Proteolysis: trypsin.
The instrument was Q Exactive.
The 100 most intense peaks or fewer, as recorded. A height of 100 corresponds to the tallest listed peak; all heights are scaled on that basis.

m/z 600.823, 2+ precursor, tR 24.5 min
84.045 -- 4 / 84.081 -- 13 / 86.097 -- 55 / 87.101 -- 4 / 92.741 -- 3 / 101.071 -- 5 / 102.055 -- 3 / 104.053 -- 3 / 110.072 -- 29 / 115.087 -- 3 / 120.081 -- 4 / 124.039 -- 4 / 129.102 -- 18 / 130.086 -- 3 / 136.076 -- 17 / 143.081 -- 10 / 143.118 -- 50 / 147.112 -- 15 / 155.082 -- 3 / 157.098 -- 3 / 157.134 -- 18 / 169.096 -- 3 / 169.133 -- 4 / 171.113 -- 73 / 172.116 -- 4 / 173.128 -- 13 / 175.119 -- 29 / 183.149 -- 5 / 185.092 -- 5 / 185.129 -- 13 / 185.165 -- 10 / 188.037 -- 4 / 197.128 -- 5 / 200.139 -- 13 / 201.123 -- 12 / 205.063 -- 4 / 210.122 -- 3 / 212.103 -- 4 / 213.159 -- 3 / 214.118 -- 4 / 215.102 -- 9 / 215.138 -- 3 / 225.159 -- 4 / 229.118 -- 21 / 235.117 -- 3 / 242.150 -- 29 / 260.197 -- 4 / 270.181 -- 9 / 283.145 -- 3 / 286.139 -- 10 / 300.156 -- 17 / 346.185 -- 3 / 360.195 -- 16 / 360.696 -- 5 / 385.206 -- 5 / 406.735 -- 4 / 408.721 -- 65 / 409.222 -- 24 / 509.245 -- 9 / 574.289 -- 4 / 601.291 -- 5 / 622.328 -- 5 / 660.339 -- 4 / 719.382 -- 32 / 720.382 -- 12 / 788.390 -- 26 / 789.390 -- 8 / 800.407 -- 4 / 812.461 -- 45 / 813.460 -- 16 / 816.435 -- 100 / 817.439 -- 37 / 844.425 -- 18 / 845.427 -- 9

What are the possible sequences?
VAVDPPLYGNR, probability 0.99

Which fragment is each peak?
86.097 = L/I immonium; 87.101 = L/I immonium iso1; 136.076 = Y immonium; 143.118 = a(2)+; 171.113 = b(2)+; 172.116 = b(2)+ iso1; 175.119 = y(1)+; 215.102 = int(VD); 270.181 = b(3)+; 286.139 = int(AVD); 346.185 = y(3)+; 360.195 = y(6)++; 360.696 = y(6)++ iso1; 385.206 = b(4)+; 408.721 = y(7)++; 409.222 = y(7)++ iso1; 509.245 = y(4)+; 622.328 = y(5)+; 719.382 = y(6)+; 720.382 = y(6)+ iso1; 816.435 = y(7)+; 817.439 = y(7)+ iso1

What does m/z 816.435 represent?
m/z 816.435: y(7)+, the last 7 residues (PPLYGNR), charge 1+.